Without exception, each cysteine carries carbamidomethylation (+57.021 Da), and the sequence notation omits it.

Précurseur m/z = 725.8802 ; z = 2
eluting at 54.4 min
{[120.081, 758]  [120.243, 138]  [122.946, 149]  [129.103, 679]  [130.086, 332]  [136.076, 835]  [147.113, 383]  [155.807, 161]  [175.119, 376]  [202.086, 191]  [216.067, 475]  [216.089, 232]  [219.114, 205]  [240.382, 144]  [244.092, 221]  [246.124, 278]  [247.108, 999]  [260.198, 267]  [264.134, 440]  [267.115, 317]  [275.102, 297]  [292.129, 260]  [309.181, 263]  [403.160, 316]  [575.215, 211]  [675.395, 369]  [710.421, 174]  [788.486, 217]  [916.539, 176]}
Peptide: QYQDGAISTQVLK (prob. 99%)
Monoisotopic mass: 1449.7464 Da; Error: -0.4 ppm; Intensity explained: 51%; Bond coverage: 6 of 12; Order not shown by the fragments: Q1-Y2, Q3-D4, G5-A6, S8-V11
Identified fragments: {"129.103": "y1-H2O", "130.086": "y1-NH3", "136.076": "imm. Y", "147.113": "y1", "244.092": "int. QD", "260.198": "y2", "264.134": "a2", "275.102": "b2-NH3", "292.129": "b2", "403.160": "b3-NH3", "575.215": "b5-NH3", "675.395": "y6", "788.486": "y7", "916.539": "y9"}

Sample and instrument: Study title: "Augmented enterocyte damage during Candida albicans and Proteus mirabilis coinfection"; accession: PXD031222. Species listed for the study: Candida albicans and Proteus mirabilis HI4320. Sample details: strain: HI4320; medium: KBM cell culture medium; treatment: none (unconditioned medium); time: 5 h. The enzyme used for digestion was trypsin. Instrument used: Q Exactive HF.